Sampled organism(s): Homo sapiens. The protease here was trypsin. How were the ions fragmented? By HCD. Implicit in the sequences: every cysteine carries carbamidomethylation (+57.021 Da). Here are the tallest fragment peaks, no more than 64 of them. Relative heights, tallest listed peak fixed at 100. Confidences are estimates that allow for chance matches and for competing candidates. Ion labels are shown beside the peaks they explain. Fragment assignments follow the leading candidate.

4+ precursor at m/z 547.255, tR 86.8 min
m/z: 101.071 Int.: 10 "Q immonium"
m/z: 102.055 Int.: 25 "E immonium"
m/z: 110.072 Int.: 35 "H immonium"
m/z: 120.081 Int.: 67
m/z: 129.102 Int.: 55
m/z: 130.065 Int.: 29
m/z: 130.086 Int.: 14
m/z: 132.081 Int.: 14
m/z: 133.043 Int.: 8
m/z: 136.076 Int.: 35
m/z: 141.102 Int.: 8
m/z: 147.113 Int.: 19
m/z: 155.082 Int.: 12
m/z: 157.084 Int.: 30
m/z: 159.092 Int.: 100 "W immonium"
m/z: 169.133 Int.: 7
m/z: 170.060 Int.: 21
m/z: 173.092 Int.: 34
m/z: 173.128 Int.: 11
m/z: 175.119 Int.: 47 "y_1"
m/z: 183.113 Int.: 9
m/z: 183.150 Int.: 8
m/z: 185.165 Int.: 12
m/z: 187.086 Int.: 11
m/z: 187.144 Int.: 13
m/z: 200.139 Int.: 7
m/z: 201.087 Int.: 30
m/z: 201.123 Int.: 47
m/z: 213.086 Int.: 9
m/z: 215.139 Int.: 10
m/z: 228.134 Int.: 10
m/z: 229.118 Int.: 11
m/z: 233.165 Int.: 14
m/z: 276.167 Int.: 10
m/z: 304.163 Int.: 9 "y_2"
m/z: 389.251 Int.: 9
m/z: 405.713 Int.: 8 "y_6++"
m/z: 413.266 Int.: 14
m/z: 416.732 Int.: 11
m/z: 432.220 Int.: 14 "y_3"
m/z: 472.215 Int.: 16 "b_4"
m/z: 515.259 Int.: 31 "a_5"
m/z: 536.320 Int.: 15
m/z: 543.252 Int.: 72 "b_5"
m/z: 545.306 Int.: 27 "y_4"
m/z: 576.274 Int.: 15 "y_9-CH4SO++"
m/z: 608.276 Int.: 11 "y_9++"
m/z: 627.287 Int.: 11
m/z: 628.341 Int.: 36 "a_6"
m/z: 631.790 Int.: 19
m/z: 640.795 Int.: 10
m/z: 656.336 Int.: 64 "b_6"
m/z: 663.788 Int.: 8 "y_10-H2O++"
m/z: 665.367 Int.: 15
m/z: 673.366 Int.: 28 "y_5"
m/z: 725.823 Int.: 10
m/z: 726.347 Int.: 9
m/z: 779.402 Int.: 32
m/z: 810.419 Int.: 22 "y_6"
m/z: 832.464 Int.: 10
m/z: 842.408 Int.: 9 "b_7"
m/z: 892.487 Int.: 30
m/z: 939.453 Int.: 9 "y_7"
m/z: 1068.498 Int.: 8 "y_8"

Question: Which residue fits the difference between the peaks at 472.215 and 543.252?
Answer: The gap amounts to 71.037; the matching residue is alanine (A) at residue mass 71.037.

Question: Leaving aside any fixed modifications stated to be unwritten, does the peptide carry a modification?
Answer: Yes, report oxidation on M9.

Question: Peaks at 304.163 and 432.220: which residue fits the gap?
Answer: Peak-to-peak difference 128.057; matches glutamine (Q), residue mass 128.059.

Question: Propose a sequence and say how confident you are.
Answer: DREAALWEM[+15.9949]EEHQLQER, very strong, 99%

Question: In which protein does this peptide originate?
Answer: Serine/threonine-protein kinase 10 (STK10, O94804), residues 738 to 754.

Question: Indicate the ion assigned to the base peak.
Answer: Assignment for m/z 159.092: W immonium, i.e. the immonium ion of tryptophan.

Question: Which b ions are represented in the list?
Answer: b4, b5, b6 and b7.

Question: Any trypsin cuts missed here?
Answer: n = 1; after R2.